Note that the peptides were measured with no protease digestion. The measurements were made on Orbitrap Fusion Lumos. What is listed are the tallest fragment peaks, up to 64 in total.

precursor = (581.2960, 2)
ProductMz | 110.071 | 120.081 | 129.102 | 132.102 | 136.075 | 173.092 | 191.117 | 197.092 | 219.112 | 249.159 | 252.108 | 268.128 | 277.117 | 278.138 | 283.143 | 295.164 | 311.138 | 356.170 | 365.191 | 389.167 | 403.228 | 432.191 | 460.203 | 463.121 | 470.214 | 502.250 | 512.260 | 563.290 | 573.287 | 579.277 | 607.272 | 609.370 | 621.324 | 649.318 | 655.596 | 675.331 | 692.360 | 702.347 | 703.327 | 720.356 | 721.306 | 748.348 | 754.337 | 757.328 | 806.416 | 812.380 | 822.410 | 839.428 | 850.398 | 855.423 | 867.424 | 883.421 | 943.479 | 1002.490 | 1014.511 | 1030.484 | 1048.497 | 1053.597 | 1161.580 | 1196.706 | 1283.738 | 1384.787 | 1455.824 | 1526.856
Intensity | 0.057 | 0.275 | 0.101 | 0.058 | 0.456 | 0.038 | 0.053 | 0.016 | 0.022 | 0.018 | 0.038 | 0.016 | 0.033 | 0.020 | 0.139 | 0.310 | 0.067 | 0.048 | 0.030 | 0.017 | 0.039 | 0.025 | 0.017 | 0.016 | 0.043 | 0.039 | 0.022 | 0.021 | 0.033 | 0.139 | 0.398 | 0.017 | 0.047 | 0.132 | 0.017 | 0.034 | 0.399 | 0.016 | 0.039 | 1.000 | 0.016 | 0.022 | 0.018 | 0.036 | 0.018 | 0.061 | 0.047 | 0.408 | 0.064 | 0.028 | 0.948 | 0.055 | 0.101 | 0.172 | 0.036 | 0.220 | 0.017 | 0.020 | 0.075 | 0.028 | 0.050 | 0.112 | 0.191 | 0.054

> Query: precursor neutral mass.
Subtract 1.00728 from the m/z and multiply the result by 2: 1160.577 Da.

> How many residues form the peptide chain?
Peptide length = 9 residues.

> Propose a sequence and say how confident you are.
FAHNHLFYL
Confidence in the match: confident, 99%
Runners-up: nothing close

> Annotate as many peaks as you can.
110.071  immonium H
120.081  immonium F
132.102  y1
136.075  immonium Y
191.117  a2
219.112  b2
252.108  int. HN
283.143  int. FY-CO
295.164  y2
311.138  int. FY
356.170  b3
365.191  int. NHL
389.167  int. HNH
460.203  int. AHNH
470.214  b4
502.250  int. HNHL
512.260  int. NHLF
579.277  a5
607.272  b5
692.360  a6
702.347  b6-H2O
703.327  b6-NH3
720.356  b6
806.416  y6
839.428  a7
850.398  b7-NH3
867.424  b7
943.479  y7
1002.490  a8
1014.511  y8
1030.484  b8
1161.580  prec

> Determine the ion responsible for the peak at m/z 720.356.
m/z 720.356 is labelled b6, which refers to the first 6 residues (FAHNHL), charge 1+.

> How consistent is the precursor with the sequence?
theoretical_mz=581.2956; error=+0.6 ppm.